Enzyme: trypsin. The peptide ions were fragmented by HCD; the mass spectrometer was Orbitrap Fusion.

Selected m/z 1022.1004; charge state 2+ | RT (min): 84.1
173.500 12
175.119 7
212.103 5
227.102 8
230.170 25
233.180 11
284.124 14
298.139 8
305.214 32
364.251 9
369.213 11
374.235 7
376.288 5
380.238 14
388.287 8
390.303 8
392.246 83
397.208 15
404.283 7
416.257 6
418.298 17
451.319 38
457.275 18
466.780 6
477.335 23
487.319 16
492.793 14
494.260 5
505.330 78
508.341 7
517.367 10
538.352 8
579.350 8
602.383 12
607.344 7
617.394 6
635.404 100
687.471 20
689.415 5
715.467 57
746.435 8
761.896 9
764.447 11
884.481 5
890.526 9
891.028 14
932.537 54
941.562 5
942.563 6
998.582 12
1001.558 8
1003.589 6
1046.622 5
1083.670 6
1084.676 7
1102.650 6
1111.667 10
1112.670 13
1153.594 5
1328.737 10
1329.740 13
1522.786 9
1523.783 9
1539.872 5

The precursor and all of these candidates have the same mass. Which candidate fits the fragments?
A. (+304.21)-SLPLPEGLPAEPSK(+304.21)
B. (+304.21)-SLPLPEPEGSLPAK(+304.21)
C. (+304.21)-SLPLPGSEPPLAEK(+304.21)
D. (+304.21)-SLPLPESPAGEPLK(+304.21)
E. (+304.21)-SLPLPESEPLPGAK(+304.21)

A, (+304.21)-SLPLPEGLPAEPSK(+304.21).

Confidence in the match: 0.99
Fragment ions: 451.319 y1, 538.352 y2, 635.404 y3, 764.447 y4, 932.537 y6, 1102.650 y8, 1328.737 y10, 392.246 b1, 505.330 b2, 602.383 b3, 715.467 b4, 941.562 b6, 998.582 b7, 1111.667 b8, 617.394 y3-H2O, 746.435 y4-H2O, 607.344 y9-H2O++, 487.319 b2-H2O, 364.251 a1, 477.335 a2, 687.471 a4, 1083.670 a8, 227.102 internal PE, 284.124 internal PEG, 298.139 internal PAE, 397.208 internal LPEG, 494.260 internal PLPEG, 305.214 intact tag, 942.563 b6 13C, 1084.676 a8 13C, 1112.670 b8 13C, 1329.740 y10 13C